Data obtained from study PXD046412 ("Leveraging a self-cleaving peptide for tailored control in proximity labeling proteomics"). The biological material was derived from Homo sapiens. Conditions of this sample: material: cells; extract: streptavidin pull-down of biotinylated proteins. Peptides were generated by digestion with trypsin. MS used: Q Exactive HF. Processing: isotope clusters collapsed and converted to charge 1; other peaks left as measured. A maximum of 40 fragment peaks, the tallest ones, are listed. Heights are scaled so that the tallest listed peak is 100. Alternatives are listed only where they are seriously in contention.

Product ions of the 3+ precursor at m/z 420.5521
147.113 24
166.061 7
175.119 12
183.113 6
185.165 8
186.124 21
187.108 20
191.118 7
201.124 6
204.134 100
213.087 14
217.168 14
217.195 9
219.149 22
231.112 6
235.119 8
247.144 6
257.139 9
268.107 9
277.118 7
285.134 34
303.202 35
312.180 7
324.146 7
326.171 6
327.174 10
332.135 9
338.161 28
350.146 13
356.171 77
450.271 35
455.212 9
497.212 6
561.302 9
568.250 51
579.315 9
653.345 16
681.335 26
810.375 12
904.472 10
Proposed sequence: AFHPDLEFVGK (confidence 0.99)
Molecular formula: C60H86N14O16; Theoretical neutral mass: 1258.6346 Da; Share of listed intensity explained: 83%; Cleavages seen: 7 of 10; From protein: Acyl-CoA 6-desaturase (FADS2, O95864); Observed mass: 1258.634 Da; Order not shown by the fragments: A1-H3, P4-D5
Labelled peaks: {"y2": 204.13, "b3": 356.17, "b5": 568.25, "y3": 303.20, "y4": 450.27, "internal FH": 285.13, "b3-18": 338.16, "b6": 681.34, "y1": 147.11, "internal FV-28": 219.15, "y2-18": 186.12, "y2-17": 187.11, "internal PD": 213.09, "internal HPD": 350.15, "b7": 810.38, "y8": 904.47, "internal FH-28": 257.14, "internal PDLE": 455.21, "y5-18": 561.30, "y5": 579.32, "internal HP": 235.12, "internal EF": 277.12, "a2": 191.12, "internal PDL": 326.17, "internal FHPD": 497.21, "internal FV": 247.14}